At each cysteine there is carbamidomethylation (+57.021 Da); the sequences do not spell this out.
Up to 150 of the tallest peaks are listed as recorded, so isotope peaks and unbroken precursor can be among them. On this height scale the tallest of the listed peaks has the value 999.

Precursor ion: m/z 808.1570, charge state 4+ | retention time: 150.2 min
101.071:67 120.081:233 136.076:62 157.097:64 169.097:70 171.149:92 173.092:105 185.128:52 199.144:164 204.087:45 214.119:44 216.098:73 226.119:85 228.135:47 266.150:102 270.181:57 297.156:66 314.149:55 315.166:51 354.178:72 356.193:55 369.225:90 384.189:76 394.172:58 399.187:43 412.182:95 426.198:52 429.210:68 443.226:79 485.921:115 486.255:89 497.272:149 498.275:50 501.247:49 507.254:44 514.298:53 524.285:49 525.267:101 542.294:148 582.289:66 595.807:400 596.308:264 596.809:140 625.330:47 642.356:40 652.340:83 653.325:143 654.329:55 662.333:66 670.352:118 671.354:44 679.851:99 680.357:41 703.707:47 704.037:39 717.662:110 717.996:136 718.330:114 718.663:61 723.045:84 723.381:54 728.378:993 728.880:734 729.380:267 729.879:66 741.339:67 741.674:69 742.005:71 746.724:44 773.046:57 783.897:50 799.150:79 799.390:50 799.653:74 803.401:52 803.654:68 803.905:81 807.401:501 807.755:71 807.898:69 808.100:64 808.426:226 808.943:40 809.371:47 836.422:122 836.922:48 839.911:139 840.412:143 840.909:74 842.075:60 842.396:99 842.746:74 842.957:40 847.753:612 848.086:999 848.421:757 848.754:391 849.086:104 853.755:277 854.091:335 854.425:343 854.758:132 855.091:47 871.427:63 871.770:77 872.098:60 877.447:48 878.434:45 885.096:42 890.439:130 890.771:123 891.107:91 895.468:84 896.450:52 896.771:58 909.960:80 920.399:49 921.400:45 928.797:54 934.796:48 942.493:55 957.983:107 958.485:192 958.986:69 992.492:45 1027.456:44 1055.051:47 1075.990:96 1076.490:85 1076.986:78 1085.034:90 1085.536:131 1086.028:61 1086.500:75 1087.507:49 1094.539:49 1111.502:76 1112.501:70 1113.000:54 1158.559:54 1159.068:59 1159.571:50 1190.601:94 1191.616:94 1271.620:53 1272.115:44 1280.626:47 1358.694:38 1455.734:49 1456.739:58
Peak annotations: 369.225 -> y3 +PPR, 1190.601 -> y10, 595.807 -> y10²⁺, 1358.694 -> y12 +PA, 679.851 -> y12²⁺, 728.378 -> y13²⁺ +P, 485.921 -> y13³⁺, 957.983 -> y17²⁺, 853.755 -> y24³⁺, 896.450 -> y26³⁺ +GA, 157.097 -> b2 +VG, 214.119 -> b3 +G, 315.166 -> b4 +T, 429.210 -> b5 +N, 542.294 -> b6 +L, 670.352 -> b8 +GA, 895.468 -> b11 +PGA, 783.897 -> y14-NH3²⁺, 992.492 -> y18-H2O²⁺, 1085.034 -> y20-H2O²⁺, 1085.536 -> y20-NH3²⁺, 1158.559 -> y21-H2O²⁺, 1271.620 -> y24-NH3²⁺, 297.156 -> b4-H2O, 412.182 -> b5-NH3, 524.285 -> b6-H2O, 525.267 -> b6-NH3, 582.289 -> b7-NH3, 652.340 -> b8-H2O, 653.325 -> b8-NH3, 878.434 -> b11-NH3, 514.298 -> a6, 642.356 -> a8, 803.401 -> precursor-H2O⁴⁺, 803.654 -> precursor-NH3⁴⁺, 169.097 -> AP internal, 216.098 -> TN internal, 226.119 -> QP internal, 228.135 -> NL internal, 266.150 -> PPA internal, 356.193 -> NLGA internal, 443.226 -> TFPP internal, 654.329 -> PFSQPP internal, 101.071 -> immonium Q, 120.081 -> immonium F, 486.255 -> y13³⁺ isotope, 596.308 -> y10²⁺ isotope, 596.809 -> y10²⁺ 2nd isotope, 671.354 -> b8 isotope, 680.357 -> y12²⁺ isotope, 728.880 -> y13²⁺ isotope, 729.380 -> y13²⁺ 2nd isotope, 729.879 -> y13²⁺ 3rd isotope, 803.905 -> precursor-NH3⁴⁺ isotope, 854.091 -> y24³⁺ isotope, 854.425 -> y24³⁺ 2nd isotope, 854.758 -> y24³⁺ 3rd isotope, 958.485 -> y17²⁺ isotope, 958.986 -> y17²⁺ 2nd isotope, 1159.068 -> y21-H2O²⁺ isotope, 1159.571 -> y21-H2O²⁺ 2nd isotope, 1272.115 -> y24-NH3²⁺ isotope
ID: VGGTNLGAPGAFGQSPFSQPPAPPHQNTFPPR with an M+1 precursor - 45% / VGGTNLGAPGAFGQSPFSQ(deam)PPAPPHQNTFPPR - 45%

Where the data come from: Sample: Homo sapiens. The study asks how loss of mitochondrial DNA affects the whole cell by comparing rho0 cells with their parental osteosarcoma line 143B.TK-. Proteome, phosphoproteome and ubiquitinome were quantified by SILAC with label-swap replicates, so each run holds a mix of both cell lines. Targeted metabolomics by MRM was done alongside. Proteolysis: trypsin. For these spectra the fragmentation method was HCD.